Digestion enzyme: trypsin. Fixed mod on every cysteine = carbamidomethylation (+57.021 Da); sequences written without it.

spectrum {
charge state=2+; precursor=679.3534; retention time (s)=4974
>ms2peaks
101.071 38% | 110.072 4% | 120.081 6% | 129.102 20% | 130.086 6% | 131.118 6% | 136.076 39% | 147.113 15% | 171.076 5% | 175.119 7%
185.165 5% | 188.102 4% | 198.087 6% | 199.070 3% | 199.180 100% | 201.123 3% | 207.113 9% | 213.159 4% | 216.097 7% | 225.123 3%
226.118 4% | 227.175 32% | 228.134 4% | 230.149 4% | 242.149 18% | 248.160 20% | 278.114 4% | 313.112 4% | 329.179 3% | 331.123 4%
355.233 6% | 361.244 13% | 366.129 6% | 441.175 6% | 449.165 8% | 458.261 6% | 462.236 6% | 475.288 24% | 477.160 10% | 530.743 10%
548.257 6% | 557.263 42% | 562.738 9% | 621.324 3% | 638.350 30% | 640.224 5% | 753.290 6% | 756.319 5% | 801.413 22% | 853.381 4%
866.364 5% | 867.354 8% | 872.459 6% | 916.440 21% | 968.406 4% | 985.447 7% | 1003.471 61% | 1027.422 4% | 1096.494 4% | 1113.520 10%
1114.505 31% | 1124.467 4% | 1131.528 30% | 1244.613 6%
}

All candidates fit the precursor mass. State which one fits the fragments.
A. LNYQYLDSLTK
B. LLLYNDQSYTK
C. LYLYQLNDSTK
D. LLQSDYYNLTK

Candidate D: LLQSDYYNLTK. Tally of matched b and y ions: 5 for A, 5 for B, 3 for C and 12 for D.

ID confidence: 0.99
Fragment matches: Imm-Q 101.07, y1-18 129.10, y1-17 130.09, Imm-Y 136.08, y1 147.11, QS-28 internal 188.10, QS-18 internal 198.09, a2 199.18, QS internal 216.10, b2 227.18, NL internal 228.13, y2-18 230.15, LQ internal 242.15, y2 248.16, YN internal 278.11, QSD-18 internal 313.11, LQS internal 329.18, QSD internal 331.12, b3 355.23, y3 361.24, SDY internal 366.13, YYN internal 441.18, y4-17 458.26, y4 475.29, y9-18^2 557.26, y5-17 621.32, y5 638.35, y6 801.41, y7 916.44, y8 1003.47, y9-18 1113.52, y9-17 1114.51, y9 1131.53, y10 1244.61